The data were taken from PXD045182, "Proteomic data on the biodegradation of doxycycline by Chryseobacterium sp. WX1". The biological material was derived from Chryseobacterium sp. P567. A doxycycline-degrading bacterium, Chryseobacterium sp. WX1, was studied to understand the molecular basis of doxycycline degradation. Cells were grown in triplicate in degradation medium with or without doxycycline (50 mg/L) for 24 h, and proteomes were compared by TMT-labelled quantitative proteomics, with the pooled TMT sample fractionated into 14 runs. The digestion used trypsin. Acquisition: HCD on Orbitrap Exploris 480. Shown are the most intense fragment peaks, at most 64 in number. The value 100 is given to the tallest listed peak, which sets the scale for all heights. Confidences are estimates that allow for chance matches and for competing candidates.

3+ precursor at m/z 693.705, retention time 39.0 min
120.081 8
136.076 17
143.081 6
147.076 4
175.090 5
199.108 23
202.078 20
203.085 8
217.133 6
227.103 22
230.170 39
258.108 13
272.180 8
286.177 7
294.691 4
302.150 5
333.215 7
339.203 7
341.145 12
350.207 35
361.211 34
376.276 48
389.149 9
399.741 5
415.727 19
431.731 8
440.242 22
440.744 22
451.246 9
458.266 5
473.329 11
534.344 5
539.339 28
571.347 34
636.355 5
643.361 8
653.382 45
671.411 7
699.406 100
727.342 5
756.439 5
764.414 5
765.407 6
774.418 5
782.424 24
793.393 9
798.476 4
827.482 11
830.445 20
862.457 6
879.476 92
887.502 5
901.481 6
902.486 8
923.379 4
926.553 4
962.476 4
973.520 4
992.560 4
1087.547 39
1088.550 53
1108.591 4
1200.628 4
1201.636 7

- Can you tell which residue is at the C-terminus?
  The residue is lysine (K).

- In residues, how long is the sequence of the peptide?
  Length: 14 residues.

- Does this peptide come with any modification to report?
  Yes. Reportable: a TMT 6/10/11-plex tag on the N-terminus and a TMT 6/10/11-plex tag on K14.

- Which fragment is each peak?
  b_4 (699.406); y_5 (879.476); y_1 (376.276); y_3 (653.382); intact tag (230.170); b_8 (1087.547); b_3 (571.347); b_1 (361.211); y_2 (539.339); y_4 (782.424); internal PE-CO (199.108); y_5++ isotope (440.744); y_5++ (440.242); internal PE (227.103); b_5 (830.445); imm(Y) (136.076); internal AAD (258.108); internal PEN (341.145); internal MAAD (389.149); internal MA (203.085); y_5-NH3++ (431.731); internal PLQ (339.203); a_4 (671.411); a_1 (333.215); b_6 (901.481); internal AA (143.081); y_5-NH3 (862.457); b_2 (458.266); y_3-NH3 (636.355); y_4-H2O (764.414); internal MA-CO (175.090); b_9 (1200.628); y_6 (992.560)

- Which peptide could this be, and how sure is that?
  (+229.16)-MPLQMAADLPENYK(+229.16)
ID confidence: 99%
Other contenders: n/a

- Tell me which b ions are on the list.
  b1, b2, b3, b4, b5, b6, b8 and b9.

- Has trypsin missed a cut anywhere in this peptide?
  Missed cleavages: none.

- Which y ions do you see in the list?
  y1, y2, y3, y4, y5 and y6.

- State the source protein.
  Alpha-glucosidase (AOB46_05585, A0A0N0IXJ7, Chryseobacterium indologenes), residues 586 to 599 (shared; other genes: 5).